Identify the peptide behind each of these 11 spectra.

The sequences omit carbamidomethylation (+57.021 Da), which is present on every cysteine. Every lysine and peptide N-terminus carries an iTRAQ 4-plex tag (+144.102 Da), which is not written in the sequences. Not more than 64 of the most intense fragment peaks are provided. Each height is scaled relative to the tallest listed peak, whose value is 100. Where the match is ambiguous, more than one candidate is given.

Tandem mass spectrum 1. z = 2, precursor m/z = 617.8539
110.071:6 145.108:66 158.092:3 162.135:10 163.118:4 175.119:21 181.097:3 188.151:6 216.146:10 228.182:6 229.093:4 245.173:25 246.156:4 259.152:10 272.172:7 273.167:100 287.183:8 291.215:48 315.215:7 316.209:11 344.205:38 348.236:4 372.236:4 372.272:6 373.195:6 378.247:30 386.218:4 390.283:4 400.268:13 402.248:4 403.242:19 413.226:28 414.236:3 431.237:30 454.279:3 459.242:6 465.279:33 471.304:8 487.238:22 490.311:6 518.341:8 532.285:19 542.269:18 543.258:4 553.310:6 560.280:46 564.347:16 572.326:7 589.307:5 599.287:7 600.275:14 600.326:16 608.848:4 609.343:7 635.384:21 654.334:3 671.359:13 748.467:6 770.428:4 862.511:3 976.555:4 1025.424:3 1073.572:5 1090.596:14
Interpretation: NNNLAVSSK (99%)
Fragment ions:
110.071 6 n/a
145.108 66 tag ion
158.092 3 n/a
162.135 10 n/a
163.118 4 n/a
175.119 21 n/a
181.097 3 n/a
188.151 6 n/a
216.146 10 n/a
228.182 6 n/a
229.093 4 n/a
245.173 25 n/a
246.156 4 n/a
259.152 10 b1
272.172 7 n/a
273.167 100 n/a
287.183 8 n/a
291.215 48 y1
315.215 7 n/a
316.209 11 n/a
344.205 38 n/a
348.236 4 n/a
372.236 4 n/a
372.272 6 n/a
373.195 6 b2
378.247 30 y2
386.218 4 n/a
390.283 4 n/a
400.268 13 n/a
402.248 4 n/a
403.242 19 n/a
413.226 28 n/a
414.236 3 n/a
431.237 30 n/a
454.279 3 n/a
459.242 6 a3
465.279 33 y3
471.304 8 n/a
487.238 22 b3
490.311 6 n/a
518.341 8 n/a
532.285 19 n/a
542.269 18 n/a
543.258 4 n/a
553.310 6 n/a
560.280 46 n/a
564.347 16 y4
572.326 7 a4
589.307 5 n/a
599.287 7 n/a
600.275 14 n/a
600.326 16 b4
608.848 4 precursor-18^2+
609.343 7 precursor-17^2+
635.384 21 y5
654.334 3 b5-17
671.359 13 b5
748.467 6 y6
770.428 4 b6
862.511 3 y7
976.555 4 y8
1025.424 3 n/a
1073.572 5 n/a
1090.596 14 n/a

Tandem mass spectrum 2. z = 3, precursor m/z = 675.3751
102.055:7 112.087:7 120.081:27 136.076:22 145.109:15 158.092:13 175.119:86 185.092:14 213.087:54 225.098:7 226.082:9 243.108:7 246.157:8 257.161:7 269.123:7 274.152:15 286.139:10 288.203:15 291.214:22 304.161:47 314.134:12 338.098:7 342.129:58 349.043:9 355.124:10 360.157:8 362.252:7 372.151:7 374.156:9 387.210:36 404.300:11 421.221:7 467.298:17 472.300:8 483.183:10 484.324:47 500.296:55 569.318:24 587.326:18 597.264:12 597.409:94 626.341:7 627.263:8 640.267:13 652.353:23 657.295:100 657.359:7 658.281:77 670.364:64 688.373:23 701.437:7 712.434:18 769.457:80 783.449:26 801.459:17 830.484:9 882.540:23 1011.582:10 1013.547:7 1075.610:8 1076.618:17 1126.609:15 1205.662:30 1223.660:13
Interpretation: NQLSTLPDELGDLPLVR (99%)
Fragment ions:
102.055 7 Imm-E
112.087 7 Imm-R-17
120.081 27 n/a
136.076 22 n/a
145.109 15 tag ion
158.092 13 y1-17
175.119 86 y1
185.092 14 int. PD-28
213.087 54 int. PD
225.098 7 n/a
226.082 9 n/a
243.108 7 n/a
246.157 8 n/a
257.161 7 y2-17
269.123 7 n/a
274.152 15 n/a
286.139 10 int. LGD
288.203 15 n/a
291.214 22 n/a
304.161 47 n/a
314.134 12 n/a
338.098 7 n/a
342.129 58 int. PDE
349.043 9 n/a
355.124 10 n/a
360.157 8 n/a
362.252 7 n/a
372.151 7 n/a
374.156 9 n/a
387.210 36 b2
404.300 11 n/a
421.221 7 n/a
467.298 17 y4-17
472.300 8 a3
483.183 10 n/a
484.324 47 y4
500.296 55 b3
569.318 24 b4-18
587.326 18 b4
597.264 12 n/a
597.409 94 y5
626.341 7 n/a
627.263 8 int. PDELGD
640.267 13 n/a
652.353 23 n/a
657.295 100 n/a
657.359 7 n/a
658.281 77 n/a
670.364 64 b5-18
688.373 23 b5
701.437 7 n/a
712.434 18 y6
769.457 80 y7
783.449 26 b6-18
801.459 17 b6
830.484 9 n/a
882.540 23 y8
1011.582 10 y9
1013.547 7 b8
1075.610 8 n/a
1076.618 17 n/a
1126.609 15 y10
1205.662 30 y11-18
1223.660 13 y11

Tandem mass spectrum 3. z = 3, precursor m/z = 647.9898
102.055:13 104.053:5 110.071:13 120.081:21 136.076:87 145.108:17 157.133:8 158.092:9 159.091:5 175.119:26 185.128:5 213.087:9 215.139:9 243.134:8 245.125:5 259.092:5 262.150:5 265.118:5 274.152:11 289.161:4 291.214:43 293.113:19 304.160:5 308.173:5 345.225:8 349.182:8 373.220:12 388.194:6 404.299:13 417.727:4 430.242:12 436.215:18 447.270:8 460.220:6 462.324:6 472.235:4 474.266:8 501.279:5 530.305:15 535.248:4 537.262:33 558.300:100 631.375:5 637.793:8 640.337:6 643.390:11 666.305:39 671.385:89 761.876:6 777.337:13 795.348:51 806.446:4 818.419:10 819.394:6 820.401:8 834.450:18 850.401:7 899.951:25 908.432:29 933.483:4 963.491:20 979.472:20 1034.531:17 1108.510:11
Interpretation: EVGQIYEALEETSSSR (99%)
Fragment ions:
102.055 13 Imm-E
104.053 5 n/a
110.071 13 n/a
120.081 21 n/a
136.076 87 Imm-Y
145.108 17 tag ion
157.133 8 int. AL-28
158.092 9 y1-17
159.091 5 n/a
175.119 26 y1
185.128 5 int. AL
213.087 9 n/a
215.139 9 int. LE-28
243.134 8 int. LE
245.125 5 y2-17
259.092 5 int. EE
262.150 5 y2
265.118 5 int. YE-28
274.152 11 b1
289.161 4 n/a
291.214 43 n/a
293.113 19 int. YE
304.160 5 n/a
308.173 5 n/a
345.225 8 a2
349.182 8 y3
373.220 12 b2
388.194 6 n/a
404.299 13 n/a
417.727 4 n/a
430.242 12 b3
436.215 18 y4
447.270 8 n/a
460.220 6 n/a
462.324 6 n/a
472.235 4 n/a
474.266 8 n/a
501.279 5 n/a
530.305 15 a4
535.248 4 n/a
537.262 33 y5
558.300 100 b4
631.375 5 n/a
637.793 8 n/a
640.337 6 n/a
643.390 11 a5
666.305 39 y6
671.385 89 b5
761.876 6 n/a
777.337 13 y7-18
795.348 51 y7
806.446 4 n/a
818.419 10 n/a
819.394 6 n/a
820.401 8 n/a
834.450 18 b6
850.401 7 n/a
899.951 25 n/a
908.432 29 y8
933.483 4 n/a
963.491 20 b7
979.472 20 y9
1034.531 17 b8
1108.510 11 y10

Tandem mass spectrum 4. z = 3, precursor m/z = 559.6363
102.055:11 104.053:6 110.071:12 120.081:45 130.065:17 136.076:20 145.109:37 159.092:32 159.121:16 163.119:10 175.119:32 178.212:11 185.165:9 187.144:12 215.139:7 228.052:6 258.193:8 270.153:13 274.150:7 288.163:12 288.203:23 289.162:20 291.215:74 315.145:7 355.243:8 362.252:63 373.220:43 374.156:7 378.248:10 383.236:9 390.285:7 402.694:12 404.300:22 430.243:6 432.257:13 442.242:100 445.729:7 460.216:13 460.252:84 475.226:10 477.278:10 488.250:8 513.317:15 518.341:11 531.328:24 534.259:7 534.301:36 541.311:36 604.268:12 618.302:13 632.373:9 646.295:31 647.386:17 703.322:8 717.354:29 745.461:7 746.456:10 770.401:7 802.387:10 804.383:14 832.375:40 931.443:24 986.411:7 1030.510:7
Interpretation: EEGWWVVIGDAK (99%)
Fragment ions:
102.055 11 Imm-E
104.053 6 n/a
110.071 12 n/a
120.081 45 n/a
130.065 17 n/a
136.076 20 n/a
145.109 37 tag ion
159.092 32 Imm-W
159.121 16 n/a
163.119 10 n/a
175.119 32 n/a
178.212 11 n/a
185.165 9 n/a
187.144 12 n/a
215.139 7 n/a
228.052 6 n/a
258.193 8 n/a
270.153 13 n/a
274.150 7 b1
288.163 12 n/a
288.203 23 n/a
289.162 20 n/a
291.215 74 y1
315.145 7 n/a
355.243 8 n/a
362.252 63 y2
373.220 43 n/a
374.156 7 n/a
378.248 10 n/a
383.236 9 n/a
390.285 7 n/a
402.694 12 n/a
404.300 22 n/a
430.243 6 n/a
432.257 13 n/a
442.242 100 n/a
445.729 7 n/a
460.216 13 b3
460.252 84 y3-17
475.226 10 n/a
477.278 10 y3
488.250 8 n/a
513.317 15 n/a
518.341 11 n/a
531.328 24 n/a
534.259 7 n/a
534.301 36 y4
541.311 36 n/a
604.268 12 n/a
618.302 13 a4
632.373 9 n/a
646.295 31 b4
647.386 17 y5
703.322 8 n/a
717.354 29 n/a
745.461 7 n/a
746.456 10 y6
770.401 7 n/a
802.387 10 n/a
804.383 14 a5
832.375 40 b5
931.443 24 b6
986.411 7 n/a
1030.510 7 b7

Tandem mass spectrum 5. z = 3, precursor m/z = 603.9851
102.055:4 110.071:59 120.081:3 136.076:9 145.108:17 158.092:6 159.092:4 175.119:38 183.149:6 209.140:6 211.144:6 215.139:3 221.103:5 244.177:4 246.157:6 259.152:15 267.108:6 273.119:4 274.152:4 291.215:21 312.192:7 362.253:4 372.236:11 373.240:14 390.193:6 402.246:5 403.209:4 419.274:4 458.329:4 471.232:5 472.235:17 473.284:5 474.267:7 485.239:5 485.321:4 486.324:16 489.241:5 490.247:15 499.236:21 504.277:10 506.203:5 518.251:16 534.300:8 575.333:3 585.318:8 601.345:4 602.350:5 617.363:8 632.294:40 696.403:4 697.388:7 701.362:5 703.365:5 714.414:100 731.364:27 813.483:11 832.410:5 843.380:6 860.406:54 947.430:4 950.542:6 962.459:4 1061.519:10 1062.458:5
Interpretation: NMQNVEHVPLTLDR (99%)
Fragment ions:
102.055 4 Imm-E
110.071 59 Imm-H
120.081 3 n/a
136.076 9 n/a
145.108 17 tag ion
158.092 6 y1-17
159.092 4 n/a
175.119 38 y1
183.149 6 int. PL-28
209.140 6 n/a
211.144 6 int. PL
215.139 3 int. LT
221.103 5 n/a
244.177 4 n/a
246.157 6 n/a
259.152 15 b1
267.108 6 int. EH
273.119 4 y2-17
274.152 4 n/a
291.215 21 n/a
312.192 7 int. PLT
362.253 4 n/a
372.236 11 n/a
373.240 14 n/a
390.193 6 b2
402.246 5 n/a
403.209 4 n/a
419.274 4 n/a
458.329 4 n/a
471.232 5 n/a
472.235 17 n/a
473.284 5 n/a
474.267 7 n/a
485.239 5 n/a
485.321 4 n/a
486.324 16 n/a
489.241 5 n/a
490.247 15 n/a
499.236 21 b7^2+
504.277 10 y4
506.203 5 n/a
518.251 16 b3
534.300 8 n/a
575.333 3 n/a
585.318 8 n/a
601.345 4 n/a
602.350 5 n/a
617.363 8 y5
632.294 40 b4
696.403 4 y6-18
697.388 7 y6-17
701.362 5 n/a
703.365 5 a5
714.414 100 y6
731.364 27 b5
813.483 11 y7
832.410 5 a6
843.380 6 b6-17
860.406 54 b6
947.430 4 n/a
950.542 6 y8
962.459 4 n/a
1061.519 10 n/a
1062.458 5 n/a

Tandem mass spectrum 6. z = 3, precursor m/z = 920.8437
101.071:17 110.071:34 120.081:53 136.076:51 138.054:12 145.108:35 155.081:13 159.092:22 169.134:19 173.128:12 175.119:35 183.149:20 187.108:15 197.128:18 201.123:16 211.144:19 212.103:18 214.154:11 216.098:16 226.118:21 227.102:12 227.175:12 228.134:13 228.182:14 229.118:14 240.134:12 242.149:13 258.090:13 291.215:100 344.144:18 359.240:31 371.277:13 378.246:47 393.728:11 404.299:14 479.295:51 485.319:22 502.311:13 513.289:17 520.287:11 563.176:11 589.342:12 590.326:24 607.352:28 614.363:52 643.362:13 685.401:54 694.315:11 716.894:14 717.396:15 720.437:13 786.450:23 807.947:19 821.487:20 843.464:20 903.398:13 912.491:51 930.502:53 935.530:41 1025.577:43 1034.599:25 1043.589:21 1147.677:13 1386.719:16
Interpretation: LLNEATGSLLDDVQLVNTLQTSK (99%)
Fragment ions:
101.071 17 Imm-Q
110.071 34 n/a
120.081 53 n/a
136.076 51 n/a
138.054 12 n/a
145.108 35 tag ion
155.081 13 n/a
159.092 22 n/a
169.134 19 n/a
173.128 12 int. SL-28
175.119 35 n/a
183.149 20 n/a
187.108 15 n/a
197.128 18 n/a
201.123 16 int. SL
211.144 19 n/a
212.103 18 n/a
214.154 11 int. QL-28
216.098 16 int. NT
226.118 21 n/a
227.102 12 n/a
227.175 12 int. LL
228.134 13 int. LN
228.182 14 n/a
229.118 14 int. LD
240.134 12 n/a
242.149 13 int. QL
258.090 13 n/a
291.215 100 y1
344.144 18 int. LDD
359.240 31 n/a
371.277 13 b2
378.246 47 y2
393.728 11 n/a
404.299 14 n/a
479.295 51 y3
485.319 22 b3
502.311 13 n/a
513.289 17 n/a
520.287 11 n/a
563.176 11 n/a
589.342 12 y4-18
590.326 24 y4-17
607.352 28 y4
614.363 52 b4
643.362 13 n/a
685.401 54 b5
694.315 11 n/a
716.894 14 n/a
717.396 15 n/a
720.437 13 y5
786.450 23 b6
807.947 19 n/a
821.487 20 y6
843.464 20 b7
903.398 13 n/a
912.491 51 b8-18
930.502 53 b8
935.530 41 y7
1025.577 43 b9-18
1034.599 25 y8
1043.589 21 b9
1147.677 13 y9
1386.719 16 b12

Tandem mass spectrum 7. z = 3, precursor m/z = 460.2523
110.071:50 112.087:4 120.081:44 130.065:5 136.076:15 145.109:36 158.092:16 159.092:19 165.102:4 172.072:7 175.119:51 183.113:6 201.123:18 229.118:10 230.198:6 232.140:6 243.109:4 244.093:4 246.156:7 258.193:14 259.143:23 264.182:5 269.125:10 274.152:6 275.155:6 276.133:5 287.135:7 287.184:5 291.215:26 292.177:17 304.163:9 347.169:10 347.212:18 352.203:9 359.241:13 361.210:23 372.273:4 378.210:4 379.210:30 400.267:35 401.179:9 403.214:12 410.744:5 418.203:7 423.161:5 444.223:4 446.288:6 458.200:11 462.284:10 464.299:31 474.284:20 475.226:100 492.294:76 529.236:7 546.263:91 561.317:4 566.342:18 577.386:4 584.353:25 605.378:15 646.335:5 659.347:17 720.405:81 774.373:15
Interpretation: FSLIDLAGNER (99%)
Fragment ions:
110.071 50 n/a
112.087 4 Imm-R-17
120.081 44 Imm-F
130.065 5 n/a
136.076 15 n/a
145.109 36 tag ion
158.092 16 y1-17
159.092 19 n/a
165.102 4 n/a
172.072 7 int. GN
175.119 51 y1
183.113 6 int. SL-18
201.123 18 int. SL
229.118 10 int. ID
230.198 6 n/a
232.140 6 n/a
243.109 4 int. AGN
244.093 4 int. NE
246.156 7 n/a
258.193 14 n/a
259.143 23 n/a
264.182 5 a1
269.125 10 n/a
274.152 6 n/a
275.155 6 n/a
276.133 5 n/a
287.135 7 y2-17
287.184 5 n/a
291.215 26 n/a
292.177 17 b1
304.163 9 y2
347.169 10 n/a
347.212 18 n/a
352.203 9 n/a
359.241 13 n/a
361.210 23 n/a
372.273 4 n/a
378.210 4 n/a
379.210 30 b2
400.267 35 n/a
401.179 9 y3-17
403.214 12 n/a
410.744 5 n/a
418.203 7 y3
423.161 5 n/a
444.223 4 n/a
446.288 6 n/a
458.200 11 y4-17
462.284 10 n/a
464.299 31 a3
474.284 20 b3-18
475.226 100 y4
492.294 76 b3
529.236 7 y5-17
546.263 91 y5
561.317 4 n/a
566.342 18 n/a
577.386 4 a4
584.353 25 n/a
605.378 15 b4
646.335 5 n/a
659.347 17 y6
720.405 81 b5
774.373 15 y7

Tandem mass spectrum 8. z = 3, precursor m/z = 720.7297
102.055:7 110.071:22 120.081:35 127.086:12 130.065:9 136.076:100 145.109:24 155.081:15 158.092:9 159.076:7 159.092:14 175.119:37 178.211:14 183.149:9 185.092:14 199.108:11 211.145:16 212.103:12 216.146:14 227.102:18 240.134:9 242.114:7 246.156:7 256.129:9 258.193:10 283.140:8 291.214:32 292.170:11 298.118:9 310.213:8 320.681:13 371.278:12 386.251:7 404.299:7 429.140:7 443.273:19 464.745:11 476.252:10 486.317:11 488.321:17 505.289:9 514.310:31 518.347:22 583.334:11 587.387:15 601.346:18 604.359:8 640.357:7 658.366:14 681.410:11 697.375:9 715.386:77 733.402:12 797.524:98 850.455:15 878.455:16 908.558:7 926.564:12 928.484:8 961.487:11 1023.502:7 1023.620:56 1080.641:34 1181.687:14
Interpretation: ALGGASGGYTTGPEPLVSLLR (99%)
Fragment ions:
102.055 7 Imm-E
110.071 22 n/a
120.081 35 n/a
127.086 12 int. GP-28
130.065 9 n/a
136.076 100 Imm-Y
145.109 24 tag ion
155.081 15 int. GP
158.092 9 y1-17
159.076 7 int. AS
159.092 14 n/a
175.119 37 y1
178.211 14 n/a
183.149 9 int. PL-28
185.092 14 n/a
199.108 11 int. PE-28
211.145 16 int. PL
212.103 12 n/a
216.146 14 b1
227.102 18 int. PE
240.134 9 n/a
242.114 7 n/a
246.156 7 n/a
256.129 9 int. TGP
258.193 10 n/a
283.140 8 n/a
291.214 32 n/a
292.170 11 n/a
298.118 9 n/a
310.213 8 int. PLV
320.681 13 n/a
371.278 12 n/a
386.251 7 b3
404.299 7 n/a
429.140 7 n/a
443.273 19 b4
464.745 11 n/a
476.252 10 n/a
486.317 11 a5
488.321 17 y4
505.289 9 n/a
514.310 31 b5
518.347 22 n/a
583.334 11 b6-18
587.387 15 y5
601.346 18 b6
604.359 8 n/a
640.357 7 b7-18
658.366 14 b7
681.410 11 n/a
697.375 9 b8-18
715.386 77 b8
733.402 12 n/a
797.524 98 y7
850.455 15 y17-18^2+
878.455 16 b9
908.558 7 y8-18
926.564 12 y8
928.484 8 n/a
961.487 11 b10-18
1023.502 7 n/a
1023.620 56 y9
1080.641 34 y10
1181.687 14 y11

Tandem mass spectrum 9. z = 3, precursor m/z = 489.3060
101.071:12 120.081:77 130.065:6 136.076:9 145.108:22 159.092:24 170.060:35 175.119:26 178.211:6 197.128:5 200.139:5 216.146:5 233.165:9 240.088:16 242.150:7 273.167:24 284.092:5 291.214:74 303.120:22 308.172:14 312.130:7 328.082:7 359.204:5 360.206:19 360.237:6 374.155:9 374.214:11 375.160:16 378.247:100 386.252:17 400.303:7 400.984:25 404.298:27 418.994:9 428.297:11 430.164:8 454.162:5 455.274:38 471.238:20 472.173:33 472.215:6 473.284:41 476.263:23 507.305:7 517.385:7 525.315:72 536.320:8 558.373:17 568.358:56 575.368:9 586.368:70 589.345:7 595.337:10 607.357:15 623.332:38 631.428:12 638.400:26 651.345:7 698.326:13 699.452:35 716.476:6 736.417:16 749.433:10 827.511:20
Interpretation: YPAFIVNLIK (99%)
Fragment ions:
101.071 12 n/a
120.081 77 Imm-F
130.065 6 n/a
136.076 9 Imm-Y
145.108 22 tag ion
159.092 24 n/a
170.060 35 n/a
175.119 26 n/a
178.211 6 n/a
197.128 5 n/a
200.139 5 n/a
216.146 5 n/a
233.165 9 n/a
240.088 16 n/a
242.150 7 n/a
273.167 24 n/a
284.092 5 n/a
291.214 74 y1
303.120 22 n/a
308.172 14 b1
312.130 7 n/a
328.082 7 n/a
359.204 5 n/a
360.206 19 n/a
360.237 6 n/a
374.155 9 n/a
374.214 11 n/a
375.160 16 n/a
378.247 100 n/a
386.252 17 n/a
400.303 7 n/a
400.984 25 n/a
404.298 27 y2
418.994 9 n/a
428.297 11 n/a
430.164 8 n/a
454.162 5 n/a
455.274 38 n/a
471.238 20 n/a
472.173 33 n/a
472.215 6 n/a
473.284 41 n/a
476.263 23 b3
507.305 7 n/a
517.385 7 y3
525.315 72 n/a
536.320 8 n/a
558.373 17 n/a
568.358 56 n/a
575.368 9 n/a
586.368 70 n/a
589.345 7 n/a
595.337 10 a4
607.357 15 n/a
623.332 38 b4
631.428 12 y4
638.400 26 n/a
651.345 7 n/a
698.326 13 n/a
699.452 35 n/a
716.476 6 n/a
736.417 16 b5
749.433 10 n/a
827.511 20 n/a
Probable co-eluting peptide: QLSLLQLFSK, charge 3, m/z 488.97; its peaks: y2 378.247, b2 386.252, b3 473.284, y3 525.315, b4 586.368, y4 638.400, b5 699.452, b6 827.511

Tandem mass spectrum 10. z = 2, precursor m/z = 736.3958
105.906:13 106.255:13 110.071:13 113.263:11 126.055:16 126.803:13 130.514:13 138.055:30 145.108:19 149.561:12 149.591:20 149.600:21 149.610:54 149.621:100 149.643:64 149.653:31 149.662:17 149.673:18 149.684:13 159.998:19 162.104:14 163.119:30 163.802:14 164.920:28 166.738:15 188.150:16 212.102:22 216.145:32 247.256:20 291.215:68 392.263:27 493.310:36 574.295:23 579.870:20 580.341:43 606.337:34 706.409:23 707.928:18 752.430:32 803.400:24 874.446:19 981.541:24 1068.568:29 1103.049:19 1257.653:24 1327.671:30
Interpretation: ATSSTQTASTTK (99%)
Fragment ions:
105.906 13 n/a
106.255 13 n/a
110.071 13 n/a
113.263 11 n/a
126.055 16 n/a
126.803 13 n/a
130.514 13 n/a
138.055 30 n/a
145.108 19 tag ion
149.561 12 n/a
149.591 20 n/a
149.600 21 n/a
149.610 54 n/a
149.621 100 n/a
149.643 64 n/a
149.653 31 n/a
149.662 17 n/a
149.673 18 n/a
149.684 13 n/a
159.998 19 n/a
162.104 14 n/a
163.119 30 n/a
163.802 14 n/a
164.920 28 n/a
166.738 15 n/a
188.150 16 a1
212.102 22 n/a
216.145 32 b1
247.256 20 n/a
291.215 68 y1
392.263 27 y2
493.310 36 y3
574.295 23 b5-18
579.870 20 n/a
580.341 43 y4
606.337 34 n/a
706.409 23 n/a
707.928 18 n/a
752.430 32 y6
803.400 24 b7-18
874.446 19 b8-18
981.541 24 y8
1068.568 29 y9
1103.049 19 n/a
1257.653 24 n/a
1327.671 30 n/a

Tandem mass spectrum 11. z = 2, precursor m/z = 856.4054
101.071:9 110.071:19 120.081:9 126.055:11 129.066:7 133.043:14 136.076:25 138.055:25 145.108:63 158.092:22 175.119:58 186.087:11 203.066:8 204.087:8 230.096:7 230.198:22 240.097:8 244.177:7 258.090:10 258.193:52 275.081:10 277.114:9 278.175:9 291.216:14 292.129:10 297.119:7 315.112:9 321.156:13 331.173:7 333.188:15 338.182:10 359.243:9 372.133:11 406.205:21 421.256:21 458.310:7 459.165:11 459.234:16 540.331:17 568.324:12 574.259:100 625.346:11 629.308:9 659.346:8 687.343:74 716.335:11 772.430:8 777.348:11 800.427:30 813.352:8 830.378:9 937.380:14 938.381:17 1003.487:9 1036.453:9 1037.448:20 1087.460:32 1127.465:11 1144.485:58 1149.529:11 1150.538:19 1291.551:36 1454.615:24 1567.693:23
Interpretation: LYFGPCNSYQYR (99%)
Fragment ions:
101.071 9 Imm-Q
110.071 19 n/a
120.081 9 Imm-F
126.055 11 n/a
129.066 7 n/a
133.043 14 Imm-C(cam)
136.076 25 Imm-Y
138.055 25 n/a
145.108 63 tag ion
158.092 22 y1-17
175.119 58 y1
186.087 11 n/a
203.066 8 n/a
204.087 8 n/a
230.096 7 n/a
230.198 22 a1
240.097 8 n/a
244.177 7 n/a
258.090 10 n/a
258.193 52 b1
275.081 10 n/a
277.114 9 n/a
278.175 9 n/a
291.216 14 n/a
292.129 10 n/a
297.119 7 n/a
315.112 9 int. GPC
321.156 13 y2-17
331.173 7 n/a
333.188 15 n/a
338.182 10 y2
359.243 9 n/a
372.133 11 int. PCN
406.205 21 n/a
421.256 21 b2
458.310 7 n/a
459.165 11 int. PCNS
459.234 16 n/a
540.331 17 a3
568.324 12 b3
574.259 100 n/a
625.346 11 b4
629.308 9 y4
659.346 8 n/a
687.343 74 n/a
716.335 11 y5
772.430 8 n/a
777.348 11 n/a
800.427 30 n/a
813.352 8 y6-17
830.378 9 y6
937.380 14 n/a
938.381 17 n/a
1003.487 9 n/a
1036.453 9 n/a
1037.448 20 n/a
1087.460 32 y8
1127.465 11 y9-17
1144.485 58 y9
1149.529 11 n/a
1150.538 19 n/a
1291.551 36 y10
1454.615 24 y11
1567.693 23 n/a

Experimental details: Sample from Mus musculus. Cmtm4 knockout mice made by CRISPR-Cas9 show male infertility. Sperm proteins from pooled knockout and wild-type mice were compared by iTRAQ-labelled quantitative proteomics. enzyme=trypsin. Instrument of acquisition: Q Exactive.